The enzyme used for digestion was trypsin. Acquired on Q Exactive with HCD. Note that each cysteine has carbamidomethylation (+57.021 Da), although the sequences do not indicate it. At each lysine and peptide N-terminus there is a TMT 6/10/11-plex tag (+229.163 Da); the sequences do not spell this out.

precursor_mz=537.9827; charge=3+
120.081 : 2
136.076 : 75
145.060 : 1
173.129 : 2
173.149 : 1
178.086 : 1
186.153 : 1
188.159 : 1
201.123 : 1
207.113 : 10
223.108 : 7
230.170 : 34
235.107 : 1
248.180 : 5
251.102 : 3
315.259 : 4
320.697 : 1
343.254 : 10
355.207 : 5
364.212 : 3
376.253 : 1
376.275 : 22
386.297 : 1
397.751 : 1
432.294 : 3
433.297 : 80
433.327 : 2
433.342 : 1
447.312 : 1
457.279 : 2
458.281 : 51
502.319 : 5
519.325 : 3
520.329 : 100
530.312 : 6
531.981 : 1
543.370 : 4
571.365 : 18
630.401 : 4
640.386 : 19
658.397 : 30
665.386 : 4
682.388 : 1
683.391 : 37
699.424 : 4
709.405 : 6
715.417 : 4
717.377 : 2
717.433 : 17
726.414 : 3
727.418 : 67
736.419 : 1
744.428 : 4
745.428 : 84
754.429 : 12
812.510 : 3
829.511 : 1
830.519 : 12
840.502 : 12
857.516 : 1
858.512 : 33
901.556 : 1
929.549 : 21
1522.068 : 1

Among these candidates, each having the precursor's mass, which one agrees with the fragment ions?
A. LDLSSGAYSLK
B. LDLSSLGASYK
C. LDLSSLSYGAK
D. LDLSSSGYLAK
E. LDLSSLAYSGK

Candidate E, LDLSSLAYSGK. Matched b and y fragment ions: 6 for A, 8 for B, 9 for C, 7 for D and 12 for E.

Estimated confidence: confident, 99%
Assigned peaks:
- 136.08: immonium Y
- 145.06: SG internal
- 173.13: LS-28 internal
- 201.12: LS internal
- 207.11: AY-28 internal
- 223.11: YS-28 internal
- 230.17: whole tag
- 235.11: AY internal
- 251.10: YS internal
- 315.26: a1
- 343.25: b1
- 376.28: y1
- 433.30: y2
- 458.28: b2
- 502.32: y3-18
- 520.33: y3
- 531.98: parent-18^3
- 543.37: a3
- 571.37: b3
- 630.40: a4
- 640.39: b4-18
- 658.40: b4
- 665.39: y4-18
- 683.39: y4
- 717.43: a5
- 727.42: b5-18
- 736.42: y5-18
- 745.43: b5
- 754.43: y5
- 830.52: a6
- 840.50: b6-18
- 858.51: b6
- 901.56: a7
- 929.55: b7